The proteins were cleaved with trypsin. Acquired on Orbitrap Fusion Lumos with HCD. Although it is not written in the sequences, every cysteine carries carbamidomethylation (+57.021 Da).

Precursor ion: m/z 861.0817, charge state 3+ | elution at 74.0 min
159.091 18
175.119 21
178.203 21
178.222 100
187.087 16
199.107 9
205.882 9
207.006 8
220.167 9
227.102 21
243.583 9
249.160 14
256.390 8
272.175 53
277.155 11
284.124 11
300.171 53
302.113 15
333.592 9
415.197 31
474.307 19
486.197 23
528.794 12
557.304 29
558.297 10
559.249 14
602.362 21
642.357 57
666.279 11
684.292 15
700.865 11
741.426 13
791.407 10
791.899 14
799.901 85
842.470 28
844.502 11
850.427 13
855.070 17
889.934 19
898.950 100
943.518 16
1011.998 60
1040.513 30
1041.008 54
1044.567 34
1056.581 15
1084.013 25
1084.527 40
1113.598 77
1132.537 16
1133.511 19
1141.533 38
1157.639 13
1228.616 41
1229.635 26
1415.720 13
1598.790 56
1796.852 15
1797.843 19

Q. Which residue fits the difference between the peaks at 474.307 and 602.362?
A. gap=128.055; residue=glutamine (Q); residue mass=128.059

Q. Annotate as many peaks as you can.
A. 175.119 = y1 +R; 474.307 = y4 +SLV; 602.362 = y5 +Q; 844.502 = y6 +K[+114.0429]; 1056.581 = y8 +PD; 528.794 = y8(2+); 1113.598 = y9 +G; 557.304 = y9(2+); 1598.790 = y13; 799.901 = y13(2+); 850.427 = y14(2+) +T; 898.950 = y15(2+) +P; 1011.998 = y17(2+) +PE; 1040.513 = y18(2+) +G; 1141.533 = y20(2+) +DS; 300.171 = b2 +LW; 415.197 = b3 +D; 559.249 = b5 +SG; 1132.537 = y20-H2O(2+); 272.175 = a2; 199.107 = internal-PT; 227.102 = internal-PE; 284.124 = internal-GPE; 302.113 = internal-WD; 486.197 = internal-PSWD; 159.091 = W immonium; 1041.008 = y18(2+)+i

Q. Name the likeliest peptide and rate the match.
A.
* LWDSGPEPTPSWDGPDK[+114.0429]QSLVR: 0.99

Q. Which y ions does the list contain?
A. y1, y4, y5, y6, y8, y9, y13, y14, y15, y17, y18 and y20.